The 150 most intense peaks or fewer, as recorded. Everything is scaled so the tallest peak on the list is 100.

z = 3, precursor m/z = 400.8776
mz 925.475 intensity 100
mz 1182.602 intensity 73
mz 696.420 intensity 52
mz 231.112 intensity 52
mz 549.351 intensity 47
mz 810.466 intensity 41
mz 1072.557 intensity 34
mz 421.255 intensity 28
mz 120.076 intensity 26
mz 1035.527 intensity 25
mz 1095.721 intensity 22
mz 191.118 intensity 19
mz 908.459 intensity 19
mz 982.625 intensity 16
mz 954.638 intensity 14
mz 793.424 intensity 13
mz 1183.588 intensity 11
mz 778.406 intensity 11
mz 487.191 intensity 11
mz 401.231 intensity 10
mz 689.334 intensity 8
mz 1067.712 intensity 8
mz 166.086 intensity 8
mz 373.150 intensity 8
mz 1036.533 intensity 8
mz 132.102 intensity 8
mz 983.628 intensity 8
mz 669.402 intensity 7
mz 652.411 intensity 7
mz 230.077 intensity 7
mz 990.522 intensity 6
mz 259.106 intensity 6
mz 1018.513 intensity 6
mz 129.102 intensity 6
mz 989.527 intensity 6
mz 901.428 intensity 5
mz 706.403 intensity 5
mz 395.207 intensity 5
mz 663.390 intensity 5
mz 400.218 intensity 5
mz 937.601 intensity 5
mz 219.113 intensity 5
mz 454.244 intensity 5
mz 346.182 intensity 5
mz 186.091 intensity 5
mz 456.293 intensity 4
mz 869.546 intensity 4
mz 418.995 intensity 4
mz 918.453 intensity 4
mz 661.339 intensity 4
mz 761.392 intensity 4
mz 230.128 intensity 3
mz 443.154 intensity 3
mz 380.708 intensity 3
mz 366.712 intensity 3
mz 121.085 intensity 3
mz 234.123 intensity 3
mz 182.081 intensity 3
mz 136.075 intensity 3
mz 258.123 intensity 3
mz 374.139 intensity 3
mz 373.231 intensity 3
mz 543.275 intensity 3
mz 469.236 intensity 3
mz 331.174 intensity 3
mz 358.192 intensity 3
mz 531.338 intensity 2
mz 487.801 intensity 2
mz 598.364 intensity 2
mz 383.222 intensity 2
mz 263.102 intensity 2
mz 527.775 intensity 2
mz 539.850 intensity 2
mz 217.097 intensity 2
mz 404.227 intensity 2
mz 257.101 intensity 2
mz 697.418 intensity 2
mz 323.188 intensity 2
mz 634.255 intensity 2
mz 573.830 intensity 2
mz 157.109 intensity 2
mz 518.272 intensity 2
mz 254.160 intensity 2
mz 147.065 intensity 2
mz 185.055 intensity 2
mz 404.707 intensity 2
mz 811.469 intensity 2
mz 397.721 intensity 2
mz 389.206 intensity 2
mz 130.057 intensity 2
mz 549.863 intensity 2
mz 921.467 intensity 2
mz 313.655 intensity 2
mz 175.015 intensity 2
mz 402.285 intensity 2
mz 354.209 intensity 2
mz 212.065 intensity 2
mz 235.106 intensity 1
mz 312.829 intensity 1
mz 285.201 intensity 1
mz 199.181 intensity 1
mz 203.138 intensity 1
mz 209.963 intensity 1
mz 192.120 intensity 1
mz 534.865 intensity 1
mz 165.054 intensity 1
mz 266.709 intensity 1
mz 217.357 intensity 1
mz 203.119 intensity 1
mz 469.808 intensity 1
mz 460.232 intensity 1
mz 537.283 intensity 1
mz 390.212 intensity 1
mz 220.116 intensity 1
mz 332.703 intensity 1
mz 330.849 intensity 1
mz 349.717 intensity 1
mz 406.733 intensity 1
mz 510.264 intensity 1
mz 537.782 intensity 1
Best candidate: QFDNFKRVF, almost certain, 99%
Mods: none; Precursor mass error: +1.9 ppm; Matched intensity: 49%; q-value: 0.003; Observed mass: 1199.611 Da; Order taken from the database: R7-V8
Fragment ions:
y1 166.086
internal DN 230.077
internal FD-28 235.106
b2-18 258.123
b2-17 259.106
internal FD 263.102
internal KR 285.201
y8^3 358.192
b3-18 373.150
b3-17 374.139
internal NFK 390.212
parent-17^3 395.207
y3-17 404.227
y3 421.255
y7-18^2 454.244
b7-17^2 460.232
b4-18 487.191
b8^2 518.272
y8-18^2 527.775
y4-18 531.338
y4 549.351
b5-18 634.255
y5 696.420
y5+i 697.418
y6-17 793.424
y6 810.466
y6+i 811.469
y7-17 908.459
b7-18 918.453
y7 925.475
b8-17 1018.513
b8 1035.527
b8+i 1036.533
y8 1072.557

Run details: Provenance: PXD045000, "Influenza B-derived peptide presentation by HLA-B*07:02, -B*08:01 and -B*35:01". The biological material was derived from Homo sapiens. Sample conditions: strain: C1R.B*07:02; material: B-lymphoblastoid cells; genotype: transfected with HLA-B*07:02; treatment: uninfected; extract: HLA class I peptides immunopurified with W6/32 antibody; fraction: pool 1. Protease: none. Spectra were acquired on Q Exactive.